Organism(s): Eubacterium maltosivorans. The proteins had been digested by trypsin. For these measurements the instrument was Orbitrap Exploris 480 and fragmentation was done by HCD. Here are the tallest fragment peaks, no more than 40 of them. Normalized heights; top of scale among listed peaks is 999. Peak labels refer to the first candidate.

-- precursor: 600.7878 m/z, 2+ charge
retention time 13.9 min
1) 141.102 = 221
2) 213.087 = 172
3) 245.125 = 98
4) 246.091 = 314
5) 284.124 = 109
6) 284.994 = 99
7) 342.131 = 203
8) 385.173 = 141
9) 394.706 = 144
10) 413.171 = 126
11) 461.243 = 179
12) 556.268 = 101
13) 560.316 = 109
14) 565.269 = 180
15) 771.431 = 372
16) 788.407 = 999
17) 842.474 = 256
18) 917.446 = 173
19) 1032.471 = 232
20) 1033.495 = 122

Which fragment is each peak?
y7: 788.407
y9: 1032.471
a2: 141.102
int PDE: 342.131
y10^2: 565.269
y4: 461.243
y8: 917.446
int PD: 213.087
y7^2: 394.706
a4: 385.173
b4: 413.171
b3: 284.124
y5: 560.316
y10-H2O^2: 556.268

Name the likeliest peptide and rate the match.
APDEPMVTGQR (0.99)